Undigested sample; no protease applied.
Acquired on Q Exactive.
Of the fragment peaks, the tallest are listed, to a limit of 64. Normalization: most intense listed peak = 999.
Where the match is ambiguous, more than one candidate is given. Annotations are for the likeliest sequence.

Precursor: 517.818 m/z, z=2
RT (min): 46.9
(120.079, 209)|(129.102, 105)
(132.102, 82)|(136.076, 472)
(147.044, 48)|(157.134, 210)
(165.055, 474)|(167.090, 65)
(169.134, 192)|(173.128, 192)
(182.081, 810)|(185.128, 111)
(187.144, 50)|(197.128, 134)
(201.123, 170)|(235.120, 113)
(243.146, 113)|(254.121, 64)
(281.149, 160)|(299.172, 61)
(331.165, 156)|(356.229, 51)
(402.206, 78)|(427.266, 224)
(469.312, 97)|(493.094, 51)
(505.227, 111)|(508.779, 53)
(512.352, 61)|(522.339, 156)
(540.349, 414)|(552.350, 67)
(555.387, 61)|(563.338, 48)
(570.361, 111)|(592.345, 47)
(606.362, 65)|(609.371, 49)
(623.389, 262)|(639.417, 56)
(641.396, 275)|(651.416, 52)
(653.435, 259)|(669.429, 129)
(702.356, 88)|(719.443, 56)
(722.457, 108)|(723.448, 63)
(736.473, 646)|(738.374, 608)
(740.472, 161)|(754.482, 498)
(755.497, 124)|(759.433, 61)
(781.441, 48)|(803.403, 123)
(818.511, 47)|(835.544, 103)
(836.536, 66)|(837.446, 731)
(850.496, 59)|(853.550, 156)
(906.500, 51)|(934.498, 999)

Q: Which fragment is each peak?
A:
136.076 → imm Y
157.134 → a2
182.081 → y1
185.128 → b2
281.149 → y2
299.172 → b3
356.229 → int NKL
427.266 → b4
469.312 → int NKLI
512.352 → a5
522.339 → b5-18
540.349 → b5
653.435 → b6
754.482 → b7
835.544 → b8-18
850.496 → y7
853.550 → b8

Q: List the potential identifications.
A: LANKLITVY
Certainty: confident

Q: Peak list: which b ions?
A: b2, b3, b4, b5, b6, b7 and b8.

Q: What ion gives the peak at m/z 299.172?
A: The peak at m/z 299.172 belongs to b3, i.e. the first 3 residues (LAN), charge 1+.